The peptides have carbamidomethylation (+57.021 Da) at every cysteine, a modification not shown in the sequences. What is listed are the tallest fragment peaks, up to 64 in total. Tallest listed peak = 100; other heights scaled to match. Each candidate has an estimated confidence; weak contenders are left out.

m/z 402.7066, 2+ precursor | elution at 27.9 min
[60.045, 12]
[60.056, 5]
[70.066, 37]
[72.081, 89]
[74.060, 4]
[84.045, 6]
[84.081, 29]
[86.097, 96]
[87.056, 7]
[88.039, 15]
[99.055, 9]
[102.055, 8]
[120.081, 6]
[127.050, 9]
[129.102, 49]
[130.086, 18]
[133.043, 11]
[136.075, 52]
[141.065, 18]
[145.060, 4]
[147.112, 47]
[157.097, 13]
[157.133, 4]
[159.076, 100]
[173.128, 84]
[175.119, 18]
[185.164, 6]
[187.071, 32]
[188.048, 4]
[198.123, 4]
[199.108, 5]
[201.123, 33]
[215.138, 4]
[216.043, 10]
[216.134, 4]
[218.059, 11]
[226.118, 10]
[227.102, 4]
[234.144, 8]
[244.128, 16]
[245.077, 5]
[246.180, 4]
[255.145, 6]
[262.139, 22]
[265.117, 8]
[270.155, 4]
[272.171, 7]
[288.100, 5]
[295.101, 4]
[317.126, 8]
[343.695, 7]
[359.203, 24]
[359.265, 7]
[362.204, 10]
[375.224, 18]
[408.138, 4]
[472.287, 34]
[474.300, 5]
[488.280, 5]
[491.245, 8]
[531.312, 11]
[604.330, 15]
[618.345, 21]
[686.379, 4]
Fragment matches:
  147.112 y1 +K
  262.139 y2 +D
  375.224 y3 +L
  531.312 y5 +GV
  618.345 y6 +S
  187.071 b2 +DA
  129.102 y1-H2O
  130.086 y1-NH3
  244.128 y2-H2O
  88.039 a1
  159.076 a2
  127.050 int(SG-H2O)
  145.060 int(SG)
  157.097 int(GV)
  60.045 S immonium
  72.081 V immonium
  84.081 K-NH3 immonium
  86.097 L/I immonium
Interpretation: DASGVLDK (high)
Modified residues: none; Share of listed intensity explained: 52%; Cleavages seen: 5 of 7; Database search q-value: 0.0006; From protein: EH domain-containing and endocytosis protein 1 (EDE1, P34216); Protein positions: 182-189; Measured neutral mass: 803.399 Da; Order taken from the database: D1-A2, G4-V5

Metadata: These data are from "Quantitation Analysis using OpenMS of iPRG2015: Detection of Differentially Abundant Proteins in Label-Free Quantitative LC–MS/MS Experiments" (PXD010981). The sample was prepared from Saccharomyces cerevisiae. The sample: strain: S288c (ATCC 204508); material: tryptic digest of whole cells with spiked-in protein digests; spike-in mixture: sample 1. Proteins were digested with trypsin. Setup: Q Exactive, HCD.